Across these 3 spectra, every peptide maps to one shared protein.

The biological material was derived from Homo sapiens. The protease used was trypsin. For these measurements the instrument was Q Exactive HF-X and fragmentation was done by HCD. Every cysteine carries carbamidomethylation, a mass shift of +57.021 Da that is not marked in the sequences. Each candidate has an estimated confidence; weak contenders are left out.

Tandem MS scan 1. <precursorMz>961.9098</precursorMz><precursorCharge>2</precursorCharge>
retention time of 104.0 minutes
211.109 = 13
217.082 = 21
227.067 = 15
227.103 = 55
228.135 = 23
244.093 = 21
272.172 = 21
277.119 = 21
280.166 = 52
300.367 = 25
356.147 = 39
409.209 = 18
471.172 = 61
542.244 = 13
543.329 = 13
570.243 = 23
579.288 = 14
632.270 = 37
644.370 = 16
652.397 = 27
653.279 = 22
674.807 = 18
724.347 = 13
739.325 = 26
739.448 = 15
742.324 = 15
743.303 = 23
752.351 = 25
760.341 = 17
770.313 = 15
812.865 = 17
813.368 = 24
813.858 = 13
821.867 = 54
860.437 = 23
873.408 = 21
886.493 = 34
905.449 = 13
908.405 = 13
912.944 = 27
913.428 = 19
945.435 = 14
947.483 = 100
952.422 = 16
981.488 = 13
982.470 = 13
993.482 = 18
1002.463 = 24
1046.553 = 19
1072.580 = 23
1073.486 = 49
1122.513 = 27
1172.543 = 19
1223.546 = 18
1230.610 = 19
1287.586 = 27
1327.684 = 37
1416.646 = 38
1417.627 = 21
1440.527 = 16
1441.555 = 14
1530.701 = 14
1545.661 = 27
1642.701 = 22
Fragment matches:
ion	m/z
y2-H2O	277.119
b3-H3PO4	280.166
internal PEE	356.147
b4-H3PO4	409.209
internal PEED	471.172
internal PEEDV	570.243
y5	632.270
b6-H3PO4	653.279
y6-H2O	742.324
y6-NH3	743.303
b7-H3PO4	752.351
y6	760.341
y14-H2O 2+	812.865
y14-H2O 2+ 13C	813.368
y14 2+	821.867
y7	873.408
b9-H3PO4	952.422
y8	1002.463
y9	1073.486
y10	1172.543
y11	1287.586
y12	1416.646
b14-H3PO4	1530.701
y13	1545.661
y14	1642.701
Peptide call: S[+79.9663]LPEEDVAEIQHAEEF, probability 0.99

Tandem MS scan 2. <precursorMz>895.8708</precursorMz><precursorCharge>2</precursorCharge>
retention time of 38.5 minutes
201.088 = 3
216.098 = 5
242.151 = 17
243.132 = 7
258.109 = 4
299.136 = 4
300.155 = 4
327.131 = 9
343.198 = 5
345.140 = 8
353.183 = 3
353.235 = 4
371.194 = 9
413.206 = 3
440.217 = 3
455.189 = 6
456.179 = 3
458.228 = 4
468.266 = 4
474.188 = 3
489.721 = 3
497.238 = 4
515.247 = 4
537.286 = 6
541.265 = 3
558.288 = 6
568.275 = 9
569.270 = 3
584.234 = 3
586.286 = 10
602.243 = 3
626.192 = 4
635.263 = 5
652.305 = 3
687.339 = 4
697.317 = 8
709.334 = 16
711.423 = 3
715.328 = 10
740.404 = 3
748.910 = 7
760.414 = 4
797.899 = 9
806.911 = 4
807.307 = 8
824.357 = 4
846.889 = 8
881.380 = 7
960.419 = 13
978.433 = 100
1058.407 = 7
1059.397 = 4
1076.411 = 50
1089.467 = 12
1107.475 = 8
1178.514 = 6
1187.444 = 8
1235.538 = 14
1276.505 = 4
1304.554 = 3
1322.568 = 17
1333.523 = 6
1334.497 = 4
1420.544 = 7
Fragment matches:
ion	m/z
internal AE	201.088
internal SGA	216.098
b3	242.151
internal LE	243.132
internal GAE	258.109
internal GLE	300.155
internal PGDG	327.131
a4	343.198
internal ESGA	345.140
b4-H2O	353.183
y3	353.235
b4	371.194
b5-H2O	440.217
b5	458.228
y4	468.266
y10-H3PO4 2+	489.721
b6-H2O	497.238
b6	515.247
y5-H3PO4	537.286
a7	558.288
b7-H2O	568.275
b7	586.286
y5	635.263
y6-H3PO4	652.305
a8	687.339
b8-H2O	697.317
y7-H3PO4	709.334
b8	715.328
y7	807.307
y8-H3PO4	824.357
prec-H3PO4 2+	846.889
y9-H3PO4	881.380
y10-H3PO4	978.433
y10-H2O	1058.407
y10-NH3	1059.397
y10	1076.411
y11-H3PO4	1107.475
y12-H3PO4	1178.514
y11-H2O	1187.444
y13-H3PO4	1235.538
y12	1276.505
y14-H3PO4	1322.568
y13	1333.523
y14	1420.544
Peptide call: AGLESGAEPGDGDS[+79.9663]DTTK[+4.0251], probability 0.98

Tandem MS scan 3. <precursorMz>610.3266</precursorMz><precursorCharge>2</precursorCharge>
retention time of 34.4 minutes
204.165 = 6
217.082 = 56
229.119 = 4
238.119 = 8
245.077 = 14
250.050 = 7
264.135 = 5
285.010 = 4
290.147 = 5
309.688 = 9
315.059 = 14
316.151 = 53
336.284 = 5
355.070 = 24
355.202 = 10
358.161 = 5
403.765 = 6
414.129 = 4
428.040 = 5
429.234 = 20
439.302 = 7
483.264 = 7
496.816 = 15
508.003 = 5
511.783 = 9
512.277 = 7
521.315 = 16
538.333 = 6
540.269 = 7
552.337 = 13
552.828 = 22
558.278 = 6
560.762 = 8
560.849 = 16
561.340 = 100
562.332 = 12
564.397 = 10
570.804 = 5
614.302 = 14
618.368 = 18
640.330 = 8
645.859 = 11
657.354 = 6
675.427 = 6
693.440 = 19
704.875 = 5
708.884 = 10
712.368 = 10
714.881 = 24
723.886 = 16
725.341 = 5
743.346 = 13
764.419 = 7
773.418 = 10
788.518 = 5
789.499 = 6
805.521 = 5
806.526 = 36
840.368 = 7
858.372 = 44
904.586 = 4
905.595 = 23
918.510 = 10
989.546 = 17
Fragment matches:
ion	m/z
b2	204.165
y2-H3PO4	217.082
internal EV	229.119
y2	315.059
y3-H3PO4	316.151
b3	336.284
internal EVE	358.161
b7 2+	403.765
y3	414.129
y4-H3PO4	429.234
y5-H3PO4	558.278
prec-H3PO4 2+	561.340
b5	564.397
y6-H3PO4	657.354
b6-H2O	675.427
b6	693.440
b7-H2O	788.518
b7-NH3	789.499
b7	806.526
b8	905.595
y8-H3PO4	918.510
y9-H3PO4	989.546
Peptide call: K[+4.0251]AK[+4.0251]EVELVS[+79.9663]E, probability 0.99

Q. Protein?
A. H/ACA ribonucleoprotein complex subunit DKC1 (DKC1, O60832).

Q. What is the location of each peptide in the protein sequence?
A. SLPEEDVAEIQHAEEF (21-36), AGLESGAEPGDGDSDTTK (481-498), KAKEVELVSE (505-514).

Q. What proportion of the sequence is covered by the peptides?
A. Residues covered: 44; residues in the protein: 514; coverage: 9%.